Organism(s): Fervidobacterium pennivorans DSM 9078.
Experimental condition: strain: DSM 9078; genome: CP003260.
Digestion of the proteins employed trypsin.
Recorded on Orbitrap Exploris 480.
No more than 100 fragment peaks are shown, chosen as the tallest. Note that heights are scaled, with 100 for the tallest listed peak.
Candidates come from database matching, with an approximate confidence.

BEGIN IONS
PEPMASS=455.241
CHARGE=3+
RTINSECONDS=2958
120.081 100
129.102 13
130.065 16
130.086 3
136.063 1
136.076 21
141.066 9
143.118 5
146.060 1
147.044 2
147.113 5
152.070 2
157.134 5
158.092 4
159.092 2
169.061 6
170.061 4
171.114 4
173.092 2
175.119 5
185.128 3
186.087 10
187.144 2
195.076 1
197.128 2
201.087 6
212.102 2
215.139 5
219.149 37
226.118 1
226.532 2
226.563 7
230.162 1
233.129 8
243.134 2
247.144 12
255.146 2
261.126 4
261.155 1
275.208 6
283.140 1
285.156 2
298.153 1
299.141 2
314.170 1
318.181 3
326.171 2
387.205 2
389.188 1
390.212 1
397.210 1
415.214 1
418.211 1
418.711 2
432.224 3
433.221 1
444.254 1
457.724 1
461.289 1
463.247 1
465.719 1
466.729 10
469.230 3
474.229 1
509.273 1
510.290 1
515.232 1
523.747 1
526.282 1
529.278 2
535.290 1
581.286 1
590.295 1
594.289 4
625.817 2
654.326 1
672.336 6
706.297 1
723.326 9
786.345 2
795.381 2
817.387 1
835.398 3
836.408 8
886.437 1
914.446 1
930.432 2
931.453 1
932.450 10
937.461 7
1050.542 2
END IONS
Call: IAELTLEMC(cam)KR (probable)
Elemental formula: C57H102N16O18S2
Theoretical neutral mass: 1362.6999 Da
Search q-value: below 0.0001
Protein's organism: Fervidobacterium pennivorans
Measured neutral mass: 1362.701 Da
What each peak is: [(157.134, "a2"), (158.092, "y1-NH3"), (175.119, "y1"), (185.128, "b2"), (314.170, "b3"), (418.711, "y6 2+"), (463.247, "y3"), (469.230, "y7 2+"), (510.290, "b5-H2O"), (581.286, "y9-H2O 2+"), (590.295, "y9 2+"), (594.289, "y4"), (625.817, "y10 2+"), (706.297, "y5-NH3"), (723.326, "y5"), (836.408, "y6"), (937.461, "y7"), (1050.542, "y8")]